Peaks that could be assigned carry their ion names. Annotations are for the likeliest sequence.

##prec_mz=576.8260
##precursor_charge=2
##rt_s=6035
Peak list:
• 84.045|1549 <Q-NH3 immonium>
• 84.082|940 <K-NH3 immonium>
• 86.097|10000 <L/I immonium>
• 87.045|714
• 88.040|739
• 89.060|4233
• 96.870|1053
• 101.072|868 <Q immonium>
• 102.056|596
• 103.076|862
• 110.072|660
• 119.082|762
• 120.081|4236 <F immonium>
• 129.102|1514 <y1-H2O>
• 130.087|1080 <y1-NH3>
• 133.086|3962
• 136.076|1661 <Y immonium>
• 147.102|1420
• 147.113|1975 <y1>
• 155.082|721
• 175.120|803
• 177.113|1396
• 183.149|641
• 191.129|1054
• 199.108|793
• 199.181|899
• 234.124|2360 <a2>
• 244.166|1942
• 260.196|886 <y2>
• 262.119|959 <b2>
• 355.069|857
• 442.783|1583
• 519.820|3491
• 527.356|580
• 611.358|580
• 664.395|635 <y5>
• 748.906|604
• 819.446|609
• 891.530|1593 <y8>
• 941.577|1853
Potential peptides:
1. NFGAVLQYIK [0.90]
Modified residues: none
Explained intensity: 48%
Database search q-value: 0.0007
Protein match: ATPase expression protein 3 (AEP3, Q12089)
Neutral mass: 1151.637 Da
Stretches of unproven order: N1-F2, G3-V5, L6-Y8

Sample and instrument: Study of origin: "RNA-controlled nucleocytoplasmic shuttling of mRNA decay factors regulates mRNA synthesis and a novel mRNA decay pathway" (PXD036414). This sample is of Saccharomyces cerevisiae origin. Enzyme used for proteolysis: trypsin. How were the spectra acquired? On Q Exactive, using HCD.